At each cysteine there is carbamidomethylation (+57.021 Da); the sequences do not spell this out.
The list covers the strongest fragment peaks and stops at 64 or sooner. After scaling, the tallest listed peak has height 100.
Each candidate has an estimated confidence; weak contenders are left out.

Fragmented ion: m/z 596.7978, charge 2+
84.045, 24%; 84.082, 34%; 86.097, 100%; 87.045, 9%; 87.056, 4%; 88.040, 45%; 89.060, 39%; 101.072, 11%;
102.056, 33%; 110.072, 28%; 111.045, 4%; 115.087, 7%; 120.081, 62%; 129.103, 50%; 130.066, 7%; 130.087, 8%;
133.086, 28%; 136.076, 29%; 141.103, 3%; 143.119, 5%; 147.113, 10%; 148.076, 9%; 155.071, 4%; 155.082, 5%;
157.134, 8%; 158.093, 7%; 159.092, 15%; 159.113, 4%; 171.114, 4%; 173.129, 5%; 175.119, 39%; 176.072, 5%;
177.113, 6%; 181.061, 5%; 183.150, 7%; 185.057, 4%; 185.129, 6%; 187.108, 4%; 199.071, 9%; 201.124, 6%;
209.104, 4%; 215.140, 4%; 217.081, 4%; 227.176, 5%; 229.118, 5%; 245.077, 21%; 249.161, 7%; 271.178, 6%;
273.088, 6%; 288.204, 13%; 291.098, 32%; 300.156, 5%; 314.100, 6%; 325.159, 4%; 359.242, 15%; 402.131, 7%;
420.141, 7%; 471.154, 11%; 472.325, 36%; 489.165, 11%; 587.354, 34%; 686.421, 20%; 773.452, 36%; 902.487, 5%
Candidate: (+27.99)-FDESVDLALR
Chance of being right: 85%
Close rivals: another sequence or form, 15%
PTMs: formylation on the N-terminus; Elemental formula: C52H81N13O19; Calculated monoisotopic mass: 1191.5772 Da; Error: +3.3 ppm; Cleavages seen: 9 of 9; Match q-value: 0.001; Source protein: Large ribosomal subunit protein uL1 (rplA, A0A0K2G9K8); Organism: Nitrospira moscoviensis; Precursor neutral mass: 1191.581 Da
Labelled peaks: [(84.045, "imm(E-H2O)"), (86.097, "imm(L/I)"), (88.040, "imm(D)"), (102.056, "imm(E)"), (120.081, "imm(F)"), (148.076, "a1"), (157.134, "internal LA-CO"), (158.093, "y1-NH3"), (159.113, "internal SV-CO"), (175.119, "y1"), (176.072, "b1"), (185.129, "internal LA"), (187.108, "internal SV"), (199.071, "internal ES-H2O"), (201.124, "internal DL-CO"), (217.081, "internal ES"), (229.118, "internal DL"), (245.077, "internal DE"), (271.178, "y2-NH3"), (273.088, "b2-H2O"), (288.204, "y2"), (291.098, "b2"), (300.156, "internal DLA"), (359.242, "y3"), (402.131, "b3-H2O"), (420.141, "b3"), (472.325, "y4"), (489.165, "b4-H2O"), (587.354, "y5"), (686.421, "y6"), (773.452, "y7")]

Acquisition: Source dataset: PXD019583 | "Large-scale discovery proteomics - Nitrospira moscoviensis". This sample is of Nitrospira moscoviensis origin. Proteins were proteolysed with trypsin. The peptides were measured on Q Exactive.